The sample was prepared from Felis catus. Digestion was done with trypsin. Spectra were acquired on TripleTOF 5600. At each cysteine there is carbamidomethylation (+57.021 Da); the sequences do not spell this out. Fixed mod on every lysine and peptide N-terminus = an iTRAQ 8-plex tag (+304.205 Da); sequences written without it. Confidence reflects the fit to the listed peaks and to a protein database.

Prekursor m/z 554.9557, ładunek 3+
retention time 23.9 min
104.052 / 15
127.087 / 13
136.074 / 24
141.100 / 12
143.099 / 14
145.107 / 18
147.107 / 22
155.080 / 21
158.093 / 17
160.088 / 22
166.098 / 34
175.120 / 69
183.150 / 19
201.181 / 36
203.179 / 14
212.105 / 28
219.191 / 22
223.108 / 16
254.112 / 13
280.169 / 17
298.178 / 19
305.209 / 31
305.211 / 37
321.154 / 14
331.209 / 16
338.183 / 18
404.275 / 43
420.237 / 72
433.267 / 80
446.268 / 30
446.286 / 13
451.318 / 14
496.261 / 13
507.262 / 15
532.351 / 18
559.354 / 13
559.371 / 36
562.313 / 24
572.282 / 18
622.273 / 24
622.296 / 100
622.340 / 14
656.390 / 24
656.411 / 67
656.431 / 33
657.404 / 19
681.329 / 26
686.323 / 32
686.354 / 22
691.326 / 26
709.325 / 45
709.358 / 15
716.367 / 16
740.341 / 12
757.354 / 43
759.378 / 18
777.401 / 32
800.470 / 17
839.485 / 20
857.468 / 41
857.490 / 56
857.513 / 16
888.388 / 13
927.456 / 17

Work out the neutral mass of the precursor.
1661.845 Da; that is (m/z − 1.00728) times 3.

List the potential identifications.
DSDSPGGSPLSLAR, probability 99%

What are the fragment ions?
{"158.093": "y1-NH3", "175.120": "y1", "305.211": "tag ion", "420.237": "b1", "446.268": "y4", "507.262": "b2", "559.354": "y5", "622.296": "b3", "656.411": "y6", "681.329": "a4", "691.326": "b4-H2O", "709.325": "b4", "800.470": "y8", "839.485": "y9-H2O", "857.490": "y9"}

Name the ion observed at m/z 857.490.
What appears at m/z 857.490 is y9, namely the last 9 residues (GGSPLSLAR), charge 1+.

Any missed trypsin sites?
No missed sites.